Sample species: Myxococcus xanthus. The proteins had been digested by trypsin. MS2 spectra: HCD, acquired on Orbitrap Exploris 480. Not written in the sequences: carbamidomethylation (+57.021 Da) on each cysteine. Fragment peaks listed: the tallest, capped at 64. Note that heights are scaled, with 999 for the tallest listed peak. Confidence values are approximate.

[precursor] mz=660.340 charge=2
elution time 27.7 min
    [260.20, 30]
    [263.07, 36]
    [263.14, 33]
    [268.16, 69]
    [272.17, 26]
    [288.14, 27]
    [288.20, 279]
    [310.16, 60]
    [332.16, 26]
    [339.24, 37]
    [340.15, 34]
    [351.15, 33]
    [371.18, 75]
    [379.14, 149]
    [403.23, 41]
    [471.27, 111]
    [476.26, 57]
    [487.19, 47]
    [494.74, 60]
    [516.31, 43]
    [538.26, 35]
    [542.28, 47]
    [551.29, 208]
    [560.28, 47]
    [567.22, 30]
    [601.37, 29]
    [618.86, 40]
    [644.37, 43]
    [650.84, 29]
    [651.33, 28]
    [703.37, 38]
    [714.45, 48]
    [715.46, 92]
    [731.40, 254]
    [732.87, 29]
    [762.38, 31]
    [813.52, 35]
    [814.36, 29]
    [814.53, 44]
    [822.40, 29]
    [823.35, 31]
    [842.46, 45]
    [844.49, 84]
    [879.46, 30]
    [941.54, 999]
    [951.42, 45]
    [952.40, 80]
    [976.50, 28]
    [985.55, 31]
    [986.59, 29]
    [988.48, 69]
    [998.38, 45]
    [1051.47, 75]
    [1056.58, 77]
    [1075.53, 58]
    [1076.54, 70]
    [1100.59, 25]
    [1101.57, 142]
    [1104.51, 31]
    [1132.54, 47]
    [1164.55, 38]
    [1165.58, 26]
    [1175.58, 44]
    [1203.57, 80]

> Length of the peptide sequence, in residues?
Length: 11 residues.

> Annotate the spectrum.
- y2+ +LR, 288.20
- y3+ +D, 403.23
- y4+ +L, 516.31
- y5+ +Q, 644.37
- y6+ +S, 731.40
- y7+ +I, 844.49
- y8+ +P, 941.54
- y8++, 471.27
- y9+ +C, 1101.57
- y9++, 551.29
- b3+ +AFC, 379.14
- y9-H2O++, 542.28
- a3+, 351.15
- p-H2O++, 651.33
- internal CPI, 371.18

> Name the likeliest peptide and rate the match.
* AFCPISQLDLR [99%]

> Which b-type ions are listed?
b3.